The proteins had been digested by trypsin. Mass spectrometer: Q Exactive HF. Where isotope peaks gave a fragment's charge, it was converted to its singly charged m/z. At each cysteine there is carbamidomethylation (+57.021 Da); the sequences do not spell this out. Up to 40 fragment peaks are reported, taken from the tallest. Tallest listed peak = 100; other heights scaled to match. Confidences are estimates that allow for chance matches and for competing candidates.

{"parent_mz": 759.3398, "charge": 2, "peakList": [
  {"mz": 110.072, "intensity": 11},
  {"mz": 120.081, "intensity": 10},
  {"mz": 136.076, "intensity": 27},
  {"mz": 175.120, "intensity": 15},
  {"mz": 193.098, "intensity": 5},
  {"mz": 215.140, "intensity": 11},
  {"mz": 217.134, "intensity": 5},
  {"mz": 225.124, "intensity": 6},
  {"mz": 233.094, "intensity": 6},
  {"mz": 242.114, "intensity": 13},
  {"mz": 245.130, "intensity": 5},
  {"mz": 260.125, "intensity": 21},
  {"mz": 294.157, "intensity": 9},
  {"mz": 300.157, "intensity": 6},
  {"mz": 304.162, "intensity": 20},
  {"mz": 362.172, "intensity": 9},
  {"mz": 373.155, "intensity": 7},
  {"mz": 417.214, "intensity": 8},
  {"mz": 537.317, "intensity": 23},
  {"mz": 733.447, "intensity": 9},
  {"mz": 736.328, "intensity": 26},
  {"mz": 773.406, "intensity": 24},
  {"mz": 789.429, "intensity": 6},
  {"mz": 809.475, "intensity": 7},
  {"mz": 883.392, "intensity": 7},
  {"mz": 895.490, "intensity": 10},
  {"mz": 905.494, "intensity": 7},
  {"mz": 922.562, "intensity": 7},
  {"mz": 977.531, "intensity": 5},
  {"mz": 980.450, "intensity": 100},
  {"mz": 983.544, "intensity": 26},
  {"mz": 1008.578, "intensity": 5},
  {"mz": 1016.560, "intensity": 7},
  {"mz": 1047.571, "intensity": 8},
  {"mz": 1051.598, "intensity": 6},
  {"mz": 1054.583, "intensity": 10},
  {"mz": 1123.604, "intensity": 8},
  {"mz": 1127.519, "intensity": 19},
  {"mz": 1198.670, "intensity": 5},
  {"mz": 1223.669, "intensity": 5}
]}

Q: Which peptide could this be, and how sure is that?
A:
* TGTMFPFPYGDER: confident, 99%

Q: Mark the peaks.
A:
mz,ion
175.120,y1 +R
304.162,y2 +E
736.328,y6
883.392,y7 +F
980.450,y8 +P
1127.519,y9 +F
260.125,b3 +TGT
242.114,b3-H2O
373.155,b4-H2O
217.134,FP-CO internal
233.094,TM internal
245.130,FP internal
120.081,imm F
136.076,imm Y

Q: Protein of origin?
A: Acetyltransferase (SRIMR7_34695, A0ABY3ZC00), residues 146 to 158.

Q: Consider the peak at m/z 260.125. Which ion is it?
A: It is b3 at m/z 260.125: the first 3 residues (TGT), charge 1+.

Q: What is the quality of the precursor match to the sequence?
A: Calculated m/z 759.3401 implies an error of -0.4 ppm.